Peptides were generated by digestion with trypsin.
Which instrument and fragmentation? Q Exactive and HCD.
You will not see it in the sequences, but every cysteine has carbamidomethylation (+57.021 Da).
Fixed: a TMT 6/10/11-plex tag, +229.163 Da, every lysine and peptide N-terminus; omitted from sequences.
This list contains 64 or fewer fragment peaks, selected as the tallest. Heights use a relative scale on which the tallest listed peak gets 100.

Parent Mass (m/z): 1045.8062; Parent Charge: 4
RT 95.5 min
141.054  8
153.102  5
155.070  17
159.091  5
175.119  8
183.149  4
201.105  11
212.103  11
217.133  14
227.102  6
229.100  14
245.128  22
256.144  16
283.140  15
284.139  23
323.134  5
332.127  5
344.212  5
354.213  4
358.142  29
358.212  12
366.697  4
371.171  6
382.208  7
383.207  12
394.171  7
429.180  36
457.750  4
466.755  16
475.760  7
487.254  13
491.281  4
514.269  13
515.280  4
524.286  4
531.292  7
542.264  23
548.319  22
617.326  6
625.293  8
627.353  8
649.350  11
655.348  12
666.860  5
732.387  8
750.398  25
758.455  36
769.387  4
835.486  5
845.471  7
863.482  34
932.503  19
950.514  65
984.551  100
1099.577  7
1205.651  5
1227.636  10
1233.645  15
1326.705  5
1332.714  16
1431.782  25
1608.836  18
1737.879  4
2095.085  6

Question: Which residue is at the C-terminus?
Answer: Arginine, symbol R.

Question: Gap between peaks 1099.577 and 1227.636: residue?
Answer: The interval measures 128.059 and matches glutamine (Q), residue mass 128.059.

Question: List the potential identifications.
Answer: NFGTTISPWVVPMEALLPFIEPNAVQDPEPLPYLR
Certainty: 0.99

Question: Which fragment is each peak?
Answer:
984.551,y8
950.514,b7
758.455,y6
429.180,internal-PMEA
863.482,b6
358.142,internal-PME
750.398,b5
1431.782,b11
284.139,internal-PW
542.264,internal-PMEAL
548.319,y4
245.128,internal-PF
932.503,b7-18
1608.836,y14
1332.714,b10
256.144,internal-PW-28
283.140,internal-PNA
1233.645,b9
217.133,internal-PF-28
229.100,internal-PM
487.254,internal-PFIE
383.207,internal-PWV
655.348,y11-17(2+)
358.212,internal-LPF
212.103,internal-PN
649.350,b4
201.105,internal-PM-28
1227.636,y10
732.387,b5-18
625.293,internal-PNAVQD
175.119,y1
1099.577,y9
845.471,b6-18
382.208,internal-PNAV
531.292,y4-17
2095.085,y18
371.171,internal-SPW
227.102,internal-EP
332.127,internal-MEA
835.486,a6
344.212,b1
1205.651,a9
159.091,imm. W
1326.705,y11
491.281,b2
1737.879,y15

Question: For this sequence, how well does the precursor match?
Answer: 0.0 ppm, based on a calculated m/z of 1045.8062.

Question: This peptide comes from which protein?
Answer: Fumarylacetoacetase (FAH, A0A8C5ASQ3), residues 282 to 316.

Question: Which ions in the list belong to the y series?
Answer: y1, y4, y6, y8, y9, y10, y11, y14, y15 and y18.